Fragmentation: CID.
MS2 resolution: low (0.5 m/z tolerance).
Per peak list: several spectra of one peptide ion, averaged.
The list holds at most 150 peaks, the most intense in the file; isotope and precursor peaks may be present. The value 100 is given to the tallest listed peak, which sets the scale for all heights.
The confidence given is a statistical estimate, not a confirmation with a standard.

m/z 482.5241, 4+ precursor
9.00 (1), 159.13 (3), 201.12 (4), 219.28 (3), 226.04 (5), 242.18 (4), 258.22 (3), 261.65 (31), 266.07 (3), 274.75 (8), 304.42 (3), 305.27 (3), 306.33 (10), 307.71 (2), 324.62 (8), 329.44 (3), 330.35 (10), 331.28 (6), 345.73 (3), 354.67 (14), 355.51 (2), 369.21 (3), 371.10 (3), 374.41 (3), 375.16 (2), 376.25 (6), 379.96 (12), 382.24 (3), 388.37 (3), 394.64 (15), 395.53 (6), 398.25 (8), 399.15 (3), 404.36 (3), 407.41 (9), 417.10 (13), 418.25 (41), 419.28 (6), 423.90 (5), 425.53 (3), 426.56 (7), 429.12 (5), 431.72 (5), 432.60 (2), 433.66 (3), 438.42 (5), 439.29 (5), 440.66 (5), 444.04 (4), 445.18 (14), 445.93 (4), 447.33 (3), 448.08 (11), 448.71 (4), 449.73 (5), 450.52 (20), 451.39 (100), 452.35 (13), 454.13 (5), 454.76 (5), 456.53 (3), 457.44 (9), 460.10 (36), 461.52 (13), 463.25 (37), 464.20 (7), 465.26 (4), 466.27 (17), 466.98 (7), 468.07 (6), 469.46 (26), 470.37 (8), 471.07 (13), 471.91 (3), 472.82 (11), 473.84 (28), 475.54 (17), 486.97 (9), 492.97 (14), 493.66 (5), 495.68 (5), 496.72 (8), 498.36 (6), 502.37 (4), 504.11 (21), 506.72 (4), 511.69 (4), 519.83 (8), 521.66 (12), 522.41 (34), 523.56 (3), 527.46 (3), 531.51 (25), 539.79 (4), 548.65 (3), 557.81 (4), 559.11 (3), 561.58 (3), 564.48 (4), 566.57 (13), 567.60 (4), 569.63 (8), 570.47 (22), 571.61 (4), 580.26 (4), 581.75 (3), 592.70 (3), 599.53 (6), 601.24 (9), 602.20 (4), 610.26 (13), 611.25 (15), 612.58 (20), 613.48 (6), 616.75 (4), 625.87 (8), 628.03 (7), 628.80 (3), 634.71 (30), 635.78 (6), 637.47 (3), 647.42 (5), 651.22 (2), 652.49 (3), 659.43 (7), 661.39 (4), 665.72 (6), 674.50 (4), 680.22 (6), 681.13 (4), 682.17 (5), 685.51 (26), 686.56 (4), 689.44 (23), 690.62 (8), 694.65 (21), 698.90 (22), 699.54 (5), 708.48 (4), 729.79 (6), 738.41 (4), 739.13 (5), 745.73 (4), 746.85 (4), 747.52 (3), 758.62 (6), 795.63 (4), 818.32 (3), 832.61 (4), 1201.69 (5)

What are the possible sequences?
  [+304.2054]-IIQETNESWAK[+304.2054]: very high, 99%

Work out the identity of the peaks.
159.13 = imm(W), 261.65 = y2++, 354.67 = y3++, 398.25 = y4++, 418.25 = b1, 419.28 = b1 iso1, 445.18 = b5++, 451.39 = y1, 452.35 = y1 iso1, 463.25 = y5++, 522.41 = y2, 523.56 = y2 iso1, 531.51 = b2, 570.47 = y7++, 610.26 = b8++, 634.71 = y8++, 659.43 = b3, 694.65 = b9-H2O++, 698.90 = y9++, 708.48 = y3, 795.63 = y4

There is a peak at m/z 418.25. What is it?
m/z: 418.25 | Ion: b1 | Description: the first residue (I), charge 1+

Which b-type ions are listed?
b1, b2, b3, b5 and b8.

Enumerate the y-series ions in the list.
y1, y2, y3, y4, y5, y7, y8 and y9.